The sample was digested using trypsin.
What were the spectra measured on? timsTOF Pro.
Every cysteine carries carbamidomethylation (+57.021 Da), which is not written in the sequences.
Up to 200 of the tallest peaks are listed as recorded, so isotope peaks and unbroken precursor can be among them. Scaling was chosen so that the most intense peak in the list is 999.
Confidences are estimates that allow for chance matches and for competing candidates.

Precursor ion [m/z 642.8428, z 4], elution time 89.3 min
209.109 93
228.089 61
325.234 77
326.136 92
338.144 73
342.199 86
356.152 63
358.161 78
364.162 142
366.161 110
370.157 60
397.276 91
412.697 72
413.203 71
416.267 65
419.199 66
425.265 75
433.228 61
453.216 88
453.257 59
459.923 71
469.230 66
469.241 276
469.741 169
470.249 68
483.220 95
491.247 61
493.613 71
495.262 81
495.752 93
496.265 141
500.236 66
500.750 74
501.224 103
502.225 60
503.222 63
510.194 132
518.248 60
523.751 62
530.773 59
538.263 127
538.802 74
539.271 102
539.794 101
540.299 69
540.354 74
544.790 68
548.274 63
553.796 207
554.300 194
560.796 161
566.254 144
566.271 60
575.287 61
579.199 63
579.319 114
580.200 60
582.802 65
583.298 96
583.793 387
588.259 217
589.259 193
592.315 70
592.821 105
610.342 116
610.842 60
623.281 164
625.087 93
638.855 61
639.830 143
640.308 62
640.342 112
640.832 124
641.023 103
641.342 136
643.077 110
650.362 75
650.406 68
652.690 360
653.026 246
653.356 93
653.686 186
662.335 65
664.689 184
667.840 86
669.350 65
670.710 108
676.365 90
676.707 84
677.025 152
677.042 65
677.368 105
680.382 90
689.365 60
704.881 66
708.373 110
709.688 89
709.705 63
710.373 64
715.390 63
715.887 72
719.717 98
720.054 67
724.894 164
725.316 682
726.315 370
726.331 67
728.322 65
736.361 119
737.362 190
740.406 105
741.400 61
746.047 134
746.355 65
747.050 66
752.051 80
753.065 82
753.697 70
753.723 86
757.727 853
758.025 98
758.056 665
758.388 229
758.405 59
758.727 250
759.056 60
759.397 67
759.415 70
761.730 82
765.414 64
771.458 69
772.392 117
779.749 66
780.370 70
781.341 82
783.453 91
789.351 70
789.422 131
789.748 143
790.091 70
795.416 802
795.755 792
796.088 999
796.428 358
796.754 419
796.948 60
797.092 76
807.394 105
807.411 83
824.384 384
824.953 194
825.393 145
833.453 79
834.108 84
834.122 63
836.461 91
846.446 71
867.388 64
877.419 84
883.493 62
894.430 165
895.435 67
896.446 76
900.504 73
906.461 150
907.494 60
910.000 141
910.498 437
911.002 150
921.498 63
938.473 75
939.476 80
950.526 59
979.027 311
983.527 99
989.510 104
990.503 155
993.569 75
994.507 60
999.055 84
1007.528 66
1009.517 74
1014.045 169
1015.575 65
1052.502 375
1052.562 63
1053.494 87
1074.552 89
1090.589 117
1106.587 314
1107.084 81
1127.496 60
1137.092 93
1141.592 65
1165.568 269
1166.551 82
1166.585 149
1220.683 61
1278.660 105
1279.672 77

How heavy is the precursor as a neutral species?
2567.342 Da, obtained as 4 × (m/z − 1.00728).

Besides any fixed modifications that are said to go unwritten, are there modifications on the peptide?
Modifications to report: none.

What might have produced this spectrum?
ALIDEAHGLGLTVLLDLVHSHGCK (prob. 99%)

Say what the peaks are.
364.162 y3
501.224 y4
588.259 y5
725.316 y6
824.384 y7
412.697 y7^2+
469.241 y8^2+
1052.502 y9
1165.568 y10
583.298 y10^2+
1278.660 y11
639.830 y11^2+
689.365 y12^2+
459.923 y12^3+
824.953 y15^2+
910.000 y17^2+
652.690 y18^3+
1014.045 y19^2+
676.365 y19^3+
757.727 y21^3+
795.416 y22^3+
625.087 y23^4+
807.394 b8
1090.589 b11
518.248 y9-NH3^2+
338.144 internal EAH
358.161 internal IDE
469.741 y8^2+ isotope
502.225 y4 isotope
653.026 y18^3+ isotope
653.356 y18^3+ 2nd isotope
653.686 y18^3+ 3rd isotope
726.315 y6 isotope
758.056 y21^3+ isotope
758.388 y21^3+ 2nd isotope
758.727 y21^3+ 3rd isotope
795.755 y22^3+ isotope
796.088 y22^3+ 2nd isotope
796.428 y22^3+ 3rd isotope
825.393 y7 isotope
1279.672 y11 isotope